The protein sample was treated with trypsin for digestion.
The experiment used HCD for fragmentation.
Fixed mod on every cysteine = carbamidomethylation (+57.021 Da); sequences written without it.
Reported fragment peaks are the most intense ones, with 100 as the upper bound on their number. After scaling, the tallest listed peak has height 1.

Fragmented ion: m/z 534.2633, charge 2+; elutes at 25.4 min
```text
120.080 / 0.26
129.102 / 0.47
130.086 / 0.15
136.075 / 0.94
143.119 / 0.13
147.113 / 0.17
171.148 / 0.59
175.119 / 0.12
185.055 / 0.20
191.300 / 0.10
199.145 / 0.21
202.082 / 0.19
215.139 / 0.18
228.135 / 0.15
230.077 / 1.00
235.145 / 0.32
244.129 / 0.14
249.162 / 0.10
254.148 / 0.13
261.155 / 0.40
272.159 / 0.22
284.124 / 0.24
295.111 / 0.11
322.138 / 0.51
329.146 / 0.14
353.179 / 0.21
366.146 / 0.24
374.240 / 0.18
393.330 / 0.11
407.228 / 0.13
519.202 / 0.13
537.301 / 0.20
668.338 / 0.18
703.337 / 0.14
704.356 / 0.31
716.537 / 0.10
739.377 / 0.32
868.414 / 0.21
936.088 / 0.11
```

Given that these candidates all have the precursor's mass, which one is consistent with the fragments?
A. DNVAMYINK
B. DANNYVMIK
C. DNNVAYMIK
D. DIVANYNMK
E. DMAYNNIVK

(A)

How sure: 99%
Peaks accounted for: y1-H2O = 129.102, y1-NH3 = 130.086, immonium Y = 136.075, y1 = 147.113, a2 = 202.082, internal IN = 228.135, b2 = 230.077, y2-NH3 = 244.129, y2 = 261.155, internal MY = 295.111, b3 = 329.146, internal AMY = 366.146, y3 = 374.240, y4 = 537.301, y5 = 668.338, y6 = 739.377